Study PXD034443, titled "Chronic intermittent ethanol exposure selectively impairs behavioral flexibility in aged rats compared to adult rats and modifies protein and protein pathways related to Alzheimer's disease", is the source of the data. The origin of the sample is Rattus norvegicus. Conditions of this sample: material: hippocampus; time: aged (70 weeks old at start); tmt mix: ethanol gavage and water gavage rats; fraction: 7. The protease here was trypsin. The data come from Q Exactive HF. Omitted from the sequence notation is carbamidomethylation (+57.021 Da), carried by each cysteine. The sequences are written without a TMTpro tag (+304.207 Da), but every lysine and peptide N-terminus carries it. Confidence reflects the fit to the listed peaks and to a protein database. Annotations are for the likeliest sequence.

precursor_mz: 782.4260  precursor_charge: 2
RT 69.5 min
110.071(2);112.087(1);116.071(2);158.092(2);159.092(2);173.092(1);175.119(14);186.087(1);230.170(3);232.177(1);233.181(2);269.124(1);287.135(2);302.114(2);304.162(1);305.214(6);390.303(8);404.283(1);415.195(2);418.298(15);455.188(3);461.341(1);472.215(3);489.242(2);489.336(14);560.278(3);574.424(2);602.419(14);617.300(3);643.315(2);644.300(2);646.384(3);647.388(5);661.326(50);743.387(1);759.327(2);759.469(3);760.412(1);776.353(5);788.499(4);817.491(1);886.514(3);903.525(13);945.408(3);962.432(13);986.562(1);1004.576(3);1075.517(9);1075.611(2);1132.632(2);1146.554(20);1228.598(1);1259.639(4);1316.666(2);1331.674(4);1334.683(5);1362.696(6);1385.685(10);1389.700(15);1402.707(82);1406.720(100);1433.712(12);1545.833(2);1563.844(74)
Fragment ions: y(1) +R (175.12) | y(2) +E (304.16) | y(4) +GQ (489.24) | y(5) +A (560.28) | y(6) +T (661.33) | y(7) +D (776.35) | y(8) +W (962.43) | y(9) +I (1075.52) | y(10) +A (1146.55) | b(1) +L (418.30) | b(2) +A (489.34) | b(3) +I (602.42) | b(4) +W (788.50) | b(5) +D (903.53) | b(6) +T (1004.58) | b(7) +A (1075.61) | b(8) +G (1132.63) | y(1)-NH3 (158.09) | y(2)-NH3 (287.14) | y(3)-NH3 (415.20) | y(4)-NH3 (472.22) | y(6)-H2O (643.32) | y(6)-NH3 (644.30) | y(7)-NH3 (759.33) | y(8)-NH3 (945.41) | b(6)-H2O (986.56) | a(1) (390.30) | a(2) (461.34) | a(3) (574.42) | precursor (1563.84) | Imm-R-NH3 (112.09) | Imm-W (159.09) | whole tag (305.21)
Best candidate: LAIWDTAGQER
Reliability: very strong
Modifications: only the fixed ones
Molecular formula: C63[13C]7H111N17[15N]2O21
Error: -0.2 ppm
Bond coverage: 10 of 10
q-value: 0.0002
Measured neutral mass: 1562.837 Da